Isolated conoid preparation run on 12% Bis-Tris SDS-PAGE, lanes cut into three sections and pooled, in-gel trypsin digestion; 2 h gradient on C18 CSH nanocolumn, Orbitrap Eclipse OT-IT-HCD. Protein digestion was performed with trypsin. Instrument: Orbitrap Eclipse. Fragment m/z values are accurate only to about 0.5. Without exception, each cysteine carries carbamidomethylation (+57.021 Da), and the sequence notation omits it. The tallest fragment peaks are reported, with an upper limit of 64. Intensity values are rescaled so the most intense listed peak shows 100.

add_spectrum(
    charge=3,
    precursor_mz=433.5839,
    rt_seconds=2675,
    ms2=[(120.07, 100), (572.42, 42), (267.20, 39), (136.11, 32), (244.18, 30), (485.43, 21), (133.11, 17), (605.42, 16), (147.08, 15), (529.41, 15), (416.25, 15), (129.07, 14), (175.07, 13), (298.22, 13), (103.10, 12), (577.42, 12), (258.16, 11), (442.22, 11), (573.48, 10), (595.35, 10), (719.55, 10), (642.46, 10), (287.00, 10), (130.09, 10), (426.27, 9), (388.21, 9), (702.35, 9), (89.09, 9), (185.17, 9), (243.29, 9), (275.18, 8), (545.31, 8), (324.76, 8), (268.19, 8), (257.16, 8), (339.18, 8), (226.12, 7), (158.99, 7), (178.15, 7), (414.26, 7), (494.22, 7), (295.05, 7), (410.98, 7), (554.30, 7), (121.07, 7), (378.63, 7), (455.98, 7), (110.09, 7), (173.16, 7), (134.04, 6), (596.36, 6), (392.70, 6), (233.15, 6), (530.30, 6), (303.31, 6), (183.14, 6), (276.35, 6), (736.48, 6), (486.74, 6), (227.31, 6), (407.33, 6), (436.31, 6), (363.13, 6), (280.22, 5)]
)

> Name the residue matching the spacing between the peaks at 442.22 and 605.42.
The residue matching the gap of 163.20 is tyrosine (Y), residue mass 163.06.

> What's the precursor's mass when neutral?
1297.730 Da, i.e. (m/z − 1.00728) × 3.

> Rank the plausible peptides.
KISLYVTSYPK, 0.99

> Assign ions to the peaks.
129.07 y1-H2O, 136.11 immonium Y, 147.08 y1, 226.12 y2-H2O, 244.18 y2, 298.22 y5²⁺, 303.31 b5²⁺, 407.33 y3, 442.22 b4, 494.22 y4, 529.41 y9²⁺, 595.35 y5, 605.42 b5

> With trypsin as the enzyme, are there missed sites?
1, after K1.

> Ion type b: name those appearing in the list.
b4 and b5.